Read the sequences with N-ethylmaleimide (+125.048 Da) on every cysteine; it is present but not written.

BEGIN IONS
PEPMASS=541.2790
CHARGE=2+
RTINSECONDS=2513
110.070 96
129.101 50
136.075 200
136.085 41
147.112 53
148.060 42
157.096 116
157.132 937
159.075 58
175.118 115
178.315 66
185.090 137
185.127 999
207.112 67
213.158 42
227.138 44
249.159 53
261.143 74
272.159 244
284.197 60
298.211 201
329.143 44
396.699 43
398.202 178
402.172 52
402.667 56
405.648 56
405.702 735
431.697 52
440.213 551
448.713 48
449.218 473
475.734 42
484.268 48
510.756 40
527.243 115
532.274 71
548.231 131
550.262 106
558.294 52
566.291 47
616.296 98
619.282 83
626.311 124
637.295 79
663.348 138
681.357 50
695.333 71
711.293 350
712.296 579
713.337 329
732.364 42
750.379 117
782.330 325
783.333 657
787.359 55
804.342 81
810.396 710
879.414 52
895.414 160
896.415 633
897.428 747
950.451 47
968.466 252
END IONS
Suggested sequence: LASPSVEHLE (99%)
Molecular formula: C47H76N12O17; Calculated mass: 1080.5451 Da; Precursor error: -1.6 ppm; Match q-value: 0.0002; Cleavage: one end was not made by the enzyme; Order not shown by the fragments: none
Fragment ions: immonium H (110.070), y1 (148.060), internal-SP-CO (157.096), a2 (157.132), internal-AS (159.075), internal-SP (185.090), b2 (185.127), y2 (261.143), b3 (272.159), y7-H2O^2+ (396.699), y3 (398.202), y7^2+ (405.702), y8-H2O^2+ (440.213), y8^2+ (449.218), y9-H2O^2+ (475.734), y4 (527.243), prec-H2O^2+ (532.274), internal-PSVEH (550.262), y5 (626.311), internal-PSVEHL (663.348), y6-H2O (695.333), y6 (713.337), y7 (810.396), y8-H2O (879.414), y8 (897.428), y9-H2O (950.451), y9 (968.466)

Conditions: Species in the dataset: Yarrowia lipolytica and Rhodotorula toruloides. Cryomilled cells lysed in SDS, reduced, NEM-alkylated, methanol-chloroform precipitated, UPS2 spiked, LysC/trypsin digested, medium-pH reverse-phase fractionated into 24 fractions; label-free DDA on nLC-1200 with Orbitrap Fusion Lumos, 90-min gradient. Sample conditions: strain: IFO0880; material: cells; method: label-free data-dependent acquisition, Orbitrap Fusion Lumos. Digestion of the proteins employed trypsin. The data were collected using HCD fragmentation.